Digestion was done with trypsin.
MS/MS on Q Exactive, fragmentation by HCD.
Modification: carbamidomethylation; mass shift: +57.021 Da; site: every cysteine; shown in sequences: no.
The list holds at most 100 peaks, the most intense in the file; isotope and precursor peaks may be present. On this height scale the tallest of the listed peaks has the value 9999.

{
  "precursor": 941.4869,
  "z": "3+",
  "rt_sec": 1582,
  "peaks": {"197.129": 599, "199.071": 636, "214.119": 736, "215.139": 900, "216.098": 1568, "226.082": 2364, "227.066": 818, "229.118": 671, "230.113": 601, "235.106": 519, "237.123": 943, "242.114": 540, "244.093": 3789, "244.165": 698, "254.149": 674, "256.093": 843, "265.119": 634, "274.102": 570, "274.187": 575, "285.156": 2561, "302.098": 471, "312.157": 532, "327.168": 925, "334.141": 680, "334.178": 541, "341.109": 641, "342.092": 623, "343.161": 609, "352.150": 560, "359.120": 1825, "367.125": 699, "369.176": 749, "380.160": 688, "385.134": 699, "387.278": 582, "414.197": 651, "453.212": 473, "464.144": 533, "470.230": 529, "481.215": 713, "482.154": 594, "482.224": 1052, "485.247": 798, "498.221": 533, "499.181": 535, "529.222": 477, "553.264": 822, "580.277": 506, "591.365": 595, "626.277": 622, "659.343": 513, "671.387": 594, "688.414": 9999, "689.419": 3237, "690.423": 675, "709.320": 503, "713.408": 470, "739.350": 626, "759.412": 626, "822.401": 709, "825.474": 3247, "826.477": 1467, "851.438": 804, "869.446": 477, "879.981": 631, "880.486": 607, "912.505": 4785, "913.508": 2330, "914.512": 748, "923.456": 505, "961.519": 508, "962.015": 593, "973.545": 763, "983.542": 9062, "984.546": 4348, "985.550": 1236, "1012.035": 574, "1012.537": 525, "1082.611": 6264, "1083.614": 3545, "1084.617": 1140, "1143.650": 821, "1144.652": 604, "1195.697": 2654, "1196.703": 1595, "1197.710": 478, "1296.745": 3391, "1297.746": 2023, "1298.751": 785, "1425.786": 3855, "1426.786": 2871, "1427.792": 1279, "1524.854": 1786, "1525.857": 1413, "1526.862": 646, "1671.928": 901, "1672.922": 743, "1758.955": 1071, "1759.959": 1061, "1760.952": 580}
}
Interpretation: AVNEDGTLTYSFVETLVASHPGFIVR [near certain]
Modifications: none; Chemical formula: C128H196N32O40; Calculated monoisotopic mass: 2821.4287 Da; Explained intensity: 81%; Backbone bonds with an ion: 18 of 25; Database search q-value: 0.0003; Neutral mass: 2821.439 Da; Order taken from the database: A1-N3, G6-L8, G22-I24, V25-R26
Identified fragments: 274.19 [y2], 591.37 [y5], 688.41 [y6], 825.47 [y7], 912.51 [y8], 983.54 [y9], 1082.61 [y10], 1195.70 [y11], 1296.75 [y12], 1425.79 [y13], 1524.85 [y14], 1671.93 [y15], 1758.96 [y16], 879.98 [y16^2], 961.52 [y17^2], 1012.04 [y18^2], 285.16 [b3], 414.20 [b4], 529.22 [b5], 671.39 [y6-NH3], 197.13 [internal TL-H2O], 214.12 [internal VN], 215.14 [internal TL], 216.10 [internal NE-CO], 226.08 [internal NE-H2O], 229.12 [internal VE], 235.11 [internal SF], 237.12 [internal TY-CO], 244.09 [internal NE], 256.09 [internal DGT-H2O], 265.12 [internal TY], 274.10 [internal DGT], 302.10 [internal EDG], 334.14 [internal TYS-H2O], 334.18 [internal SFV], 341.11 [internal NED-H2O], 343.16 [internal VNE], 352.15 [internal TYS], 359.12 [internal NED], 689.42 [y6 13C], 690.42 [y6 13C2], 826.48 [y7 13C], 880.49 [y16^2 13C], 913.51 [y8 13C], 914.51 [y8 13C2], 962.02 [y17^2 13C], 984.55 [y9 13C], 985.55 [y9 13C2], 1012.54 [y18^2 13C], 1083.61 [y10 13C], 1084.62 [y10 13C2], 1196.70 [y11 13C], 1197.71 [y11 13C2], 1297.75 [y12 13C], 1298.75 [y12 13C2], 1426.79 [y13 13C], 1427.79 [y13 13C2], 1525.86 [y14 13C], 1526.86 [y14 13C2], 1672.92 [y15 13C], 1759.96 [y16 13C], 1760.95 [y16 13C2]